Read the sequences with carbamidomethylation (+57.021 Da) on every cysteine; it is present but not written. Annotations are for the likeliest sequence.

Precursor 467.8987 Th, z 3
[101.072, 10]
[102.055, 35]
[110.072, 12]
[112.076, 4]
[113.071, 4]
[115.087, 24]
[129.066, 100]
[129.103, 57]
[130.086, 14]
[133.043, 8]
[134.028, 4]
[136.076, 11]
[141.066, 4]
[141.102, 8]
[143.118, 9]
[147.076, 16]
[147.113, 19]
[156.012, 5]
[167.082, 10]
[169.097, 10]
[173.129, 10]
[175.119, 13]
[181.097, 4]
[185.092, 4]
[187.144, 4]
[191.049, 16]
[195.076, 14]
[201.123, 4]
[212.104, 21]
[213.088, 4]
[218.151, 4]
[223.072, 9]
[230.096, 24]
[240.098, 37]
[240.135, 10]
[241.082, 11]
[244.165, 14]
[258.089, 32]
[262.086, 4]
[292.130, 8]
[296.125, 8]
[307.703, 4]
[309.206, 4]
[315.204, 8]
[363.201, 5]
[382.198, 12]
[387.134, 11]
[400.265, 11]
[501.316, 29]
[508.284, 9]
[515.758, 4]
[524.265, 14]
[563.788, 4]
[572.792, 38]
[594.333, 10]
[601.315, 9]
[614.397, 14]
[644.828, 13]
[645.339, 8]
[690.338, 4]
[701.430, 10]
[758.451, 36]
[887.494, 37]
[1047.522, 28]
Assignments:
147.113	y1
244.165	y2
400.265	y3
501.316	y4
614.397	y5
307.703	y5(2+)
701.430	y6
758.451	y7
887.494	y8
1047.522	y9
524.265	y9(2+)
572.792	y10(2+)
382.198	y10(3+)
129.103	y1-H2O
130.086	y1-NH3
515.758	y9-NH3(2+)
563.788	y10-H2O(2+)
240.098	b2-H2O
241.082	b2-NH3
102.055	a1
387.134	int(PCE)
101.072	Q immonium
133.043	C(cam) immonium
Best candidate: EQPCEGSLTRPK
Est. probability: 99%
PTMs: only the fixed ones; Bond coverage: 10 of 11; Residues whose order the peaks leave open: E1-Q2

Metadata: Organism(s): Homo sapiens. Sample details: run type: fraction series; material: post-mortem brain tissue; clinical group: dementia; fraction: ERLIC fraction 06. Ion dissociation was performed by HCD.